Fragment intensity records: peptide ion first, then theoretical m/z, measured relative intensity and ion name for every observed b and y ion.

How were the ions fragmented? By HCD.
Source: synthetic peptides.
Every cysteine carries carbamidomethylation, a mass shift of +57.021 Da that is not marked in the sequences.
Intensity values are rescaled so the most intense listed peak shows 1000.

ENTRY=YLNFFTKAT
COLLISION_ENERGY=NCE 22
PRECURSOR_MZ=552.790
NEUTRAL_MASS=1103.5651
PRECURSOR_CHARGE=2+
# m/z, relative abundance, label
120.066, 230, y1
191.103, 150, y2
277.155, 820, b2
319.198, 120, y3
391.198, 370, b3
414.716, 130, y7 2+
420.245, 210, y4
457.742, 40, b7 2+
471.258, 60, y8 2+
493.261, 200, b8 2+
538.266, 140, b4
567.314, 450, y5
685.334, 50, b5
714.382, 300, y6
786.382, 50, b6
828.425, 1000, y7
914.477, 60, b7
941.509, 90, y8
985.514, 160, b8

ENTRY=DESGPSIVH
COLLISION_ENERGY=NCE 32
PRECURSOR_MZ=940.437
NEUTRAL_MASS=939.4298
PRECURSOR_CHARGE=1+
# m/z, relative abundance, label
156.077, 1000, y1
245.077, 120, b2
255.145, 680, y2
332.109, 100, b3
368.229, 130, y3
389.130, 120, b4
552.314, 160, y5
573.215, 240, b6
609.336, 120, y6
785.368, 100, b8
825.410, 100, y8

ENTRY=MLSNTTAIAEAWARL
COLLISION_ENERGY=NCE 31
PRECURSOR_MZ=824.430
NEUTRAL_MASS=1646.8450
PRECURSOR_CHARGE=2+
# m/z, relative abundance, label
132.102, 20, y1
245.132, 350, b2
288.203, 100, y2
332.164, 140, b3
359.240, 160, y3
446.207, 30, b4
545.319, 180, y4
547.254, 50, b5
616.357, 280, y5
719.339, 30, b7
745.399, 290, y6
816.436, 1000, y7
929.520, 620, y8
1000.557, 590, y9
1101.605, 600, y10
1202.653, 230, y11
1316.696, 110, y12
1403.728, 330, y13

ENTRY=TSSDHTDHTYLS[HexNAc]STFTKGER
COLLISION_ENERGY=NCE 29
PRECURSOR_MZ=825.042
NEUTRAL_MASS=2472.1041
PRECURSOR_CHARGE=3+
# m/z, relative abundance, label
175.119, 470, y1
361.183, 270, y3
463.241, 140, y8 2+
489.278, 190, y4
491.697, 510, b9 2+
528.205, 260, b5
573.228, 1000, b10 2+
590.326, 160, y5
629.770, 830, b11 2+
737.394, 470, y6
744.279, 750, b7
838.442, 200, y7
865.423, 150, y13 2+
881.338, 200, b8
925.474, 260, y8
982.386, 200, b9
1041.990, 690, y16 2+
1145.449, 220, b10
1215.585, 480, y9
1258.533, 200, b11